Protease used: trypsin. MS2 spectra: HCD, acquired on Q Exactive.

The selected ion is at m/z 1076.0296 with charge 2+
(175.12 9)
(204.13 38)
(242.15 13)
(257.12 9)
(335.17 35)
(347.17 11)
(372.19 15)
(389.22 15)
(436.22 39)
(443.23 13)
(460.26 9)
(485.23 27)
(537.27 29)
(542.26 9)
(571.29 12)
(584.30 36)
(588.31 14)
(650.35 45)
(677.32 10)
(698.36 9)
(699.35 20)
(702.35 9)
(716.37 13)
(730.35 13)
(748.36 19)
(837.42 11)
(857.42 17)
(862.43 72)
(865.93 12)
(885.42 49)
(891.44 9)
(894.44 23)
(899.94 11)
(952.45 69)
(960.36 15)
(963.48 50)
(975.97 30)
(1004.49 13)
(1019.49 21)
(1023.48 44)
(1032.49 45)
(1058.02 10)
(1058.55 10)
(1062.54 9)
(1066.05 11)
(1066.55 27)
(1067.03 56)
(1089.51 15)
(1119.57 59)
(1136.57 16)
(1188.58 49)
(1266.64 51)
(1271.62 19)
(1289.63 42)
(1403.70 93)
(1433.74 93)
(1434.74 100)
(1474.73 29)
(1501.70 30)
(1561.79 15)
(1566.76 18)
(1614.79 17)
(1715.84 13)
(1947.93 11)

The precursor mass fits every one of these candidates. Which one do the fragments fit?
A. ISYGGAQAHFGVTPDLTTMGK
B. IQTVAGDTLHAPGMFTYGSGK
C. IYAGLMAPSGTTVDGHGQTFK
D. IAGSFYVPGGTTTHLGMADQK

A, sequence ISYGGAQAHFGVTPDLTTMGK. Tally of matched b and y ions: 29 for A, 4 for B, 2 for C and 2 for D.

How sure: almost certain, 99%
Peaks accounted for: 204.13 is y2 | 335.17 is y3 | 436.22 is y4 | 537.27 is y5 | 650.35 is y6 | 862.43 is y8 | 963.48 is y9 | 1062.54 is y10 | 1119.57 is y11 | 1266.64 is y12 | 1403.70 is y13 | 702.35 is y13(2+) | 1474.73 is y14 | 837.42 is y16(2+) | 865.93 is y17(2+) | 894.44 is y18(2+) | 975.97 is y19(2+) | 1019.49 is y20(2+) | 677.32 is b7 | 748.36 is b8 | 885.42 is b9 | 1032.49 is b10 | 1089.51 is b11 | 1188.58 is b12 | 1289.63 is b13 | 1501.70 is b15 | 1614.79 is b16 | 1715.84 is b17 | 1947.93 is b19 | 730.35 is b8-18 | 1271.62 is b13-18 | 899.94 is b18-18(2+) | 857.42 is a9 | 1004.49 is a10 | 1067.03 is parent-18(2+) | 257.12 is int(GAQ)